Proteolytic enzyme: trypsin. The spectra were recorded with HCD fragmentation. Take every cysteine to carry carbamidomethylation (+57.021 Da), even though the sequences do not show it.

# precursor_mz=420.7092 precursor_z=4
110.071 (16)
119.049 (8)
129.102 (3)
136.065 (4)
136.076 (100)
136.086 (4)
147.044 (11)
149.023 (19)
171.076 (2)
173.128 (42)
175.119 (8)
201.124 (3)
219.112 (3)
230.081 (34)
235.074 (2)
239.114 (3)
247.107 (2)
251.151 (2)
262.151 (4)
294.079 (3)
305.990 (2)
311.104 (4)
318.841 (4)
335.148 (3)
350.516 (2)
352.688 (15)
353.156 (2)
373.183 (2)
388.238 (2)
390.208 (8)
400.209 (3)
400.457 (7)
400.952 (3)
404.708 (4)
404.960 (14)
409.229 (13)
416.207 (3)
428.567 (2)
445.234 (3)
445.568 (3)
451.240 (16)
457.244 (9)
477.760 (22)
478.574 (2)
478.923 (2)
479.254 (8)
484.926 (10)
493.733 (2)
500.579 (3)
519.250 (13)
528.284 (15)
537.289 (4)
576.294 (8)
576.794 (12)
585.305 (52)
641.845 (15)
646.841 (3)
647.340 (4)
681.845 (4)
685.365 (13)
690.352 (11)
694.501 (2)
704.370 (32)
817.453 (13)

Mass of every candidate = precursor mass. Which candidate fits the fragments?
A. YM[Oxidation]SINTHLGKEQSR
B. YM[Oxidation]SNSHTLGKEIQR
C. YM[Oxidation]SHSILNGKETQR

Final answer: A, YM[Oxidation]SINTHLGKEQSR.

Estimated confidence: 0.99
Fragment assignments: Imm-H at 110.071, Imm-Y at 136.076, SI-CO internal at 173.128, y1 at 175.119, SI internal at 201.124, M[Oxidation]S internal at 235.074, TH internal at 239.114, b2-CH4SO at 247.107, HL internal at 251.151, y2 at 262.151, b2 at 311.104, y8(3+) at 318.841, NTH-H2O internal at 335.148, y6(2+) at 352.688, NTH internal at 353.156, y3-NH3 at 373.183, y3 at 390.208, parent-CH4SO(4+) at 404.708, y7(2+) at 409.229, parent-H2O(4+) at 416.207, y12(3+) at 457.244, y8(2+) at 477.760, y4 at 519.250, y9(2+) at 528.284, y10-H2O(2+) at 576.294, y10-NH3(2+) at 576.794, y10(2+) at 585.305, y11(2+) at 641.845, y5 at 647.340, y12(2+) at 685.365, y6 at 704.370, y7 at 817.453